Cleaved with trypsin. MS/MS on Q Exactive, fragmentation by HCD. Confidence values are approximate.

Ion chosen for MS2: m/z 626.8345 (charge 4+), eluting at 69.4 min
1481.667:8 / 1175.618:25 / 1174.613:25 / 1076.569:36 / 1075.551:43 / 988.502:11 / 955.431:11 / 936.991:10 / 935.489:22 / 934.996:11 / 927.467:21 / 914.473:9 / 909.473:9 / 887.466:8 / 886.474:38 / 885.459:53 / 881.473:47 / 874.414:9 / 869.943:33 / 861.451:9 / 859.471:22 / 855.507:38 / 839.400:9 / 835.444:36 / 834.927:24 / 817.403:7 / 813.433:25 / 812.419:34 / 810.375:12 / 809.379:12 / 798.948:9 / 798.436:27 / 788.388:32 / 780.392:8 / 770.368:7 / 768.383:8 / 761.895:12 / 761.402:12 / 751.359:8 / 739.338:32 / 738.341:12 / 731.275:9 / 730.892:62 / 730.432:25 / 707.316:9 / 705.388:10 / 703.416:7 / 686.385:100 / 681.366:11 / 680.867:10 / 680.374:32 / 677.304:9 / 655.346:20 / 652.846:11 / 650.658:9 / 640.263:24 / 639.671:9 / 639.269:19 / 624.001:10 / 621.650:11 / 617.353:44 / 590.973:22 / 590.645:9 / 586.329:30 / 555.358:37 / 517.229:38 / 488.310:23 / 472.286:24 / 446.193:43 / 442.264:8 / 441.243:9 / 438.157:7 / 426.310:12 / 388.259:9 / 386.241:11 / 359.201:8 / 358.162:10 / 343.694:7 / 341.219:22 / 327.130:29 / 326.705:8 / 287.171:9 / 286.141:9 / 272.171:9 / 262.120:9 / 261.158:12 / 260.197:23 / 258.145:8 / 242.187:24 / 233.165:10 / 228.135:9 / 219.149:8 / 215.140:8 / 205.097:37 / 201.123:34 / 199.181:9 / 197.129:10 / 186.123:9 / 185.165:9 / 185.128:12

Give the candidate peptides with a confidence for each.
LKAIEPNDYTGKVSEEIEDIIK (confidence 99%)

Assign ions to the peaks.
242.19 (b2); 260.20 (y2); 287.17 (int(TGK)); 326.71 (b6++); 327.13 (int(PND)); 358.16 (int(IED)); 386.24 (int(TGKV)); 426.31 (b4); 441.24 (b8++); 442.26 (int(KAIE)); 488.31 (y4); 555.36 (b5); 617.35 (y5); 650.66 (y17+++); 680.37 (y12++); 730.43 (y6); 730.89 (y13++); 812.42 (y14++); 835.44 (precursor+++); 859.47 (y7); 869.94 (y15++); 881.47 (b8); 935.49 (b17-H2O++); 988.50 (y8); 1075.55 (y9); 1174.61 (y10); 1175.62 (y10 isotope)

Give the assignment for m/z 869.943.
m/z 869.943 is identified as y15++, representing the last 15 residues (DYTGKVSEEIEDIIK), charge 2+.

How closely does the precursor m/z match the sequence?
Using the theoretical m/z of 626.8337, one obtains an error of +1.3 ppm.

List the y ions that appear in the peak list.
y2, y4, y5, y6, y7, y8, y9, y10, y12, y13, y14, y15 and y17.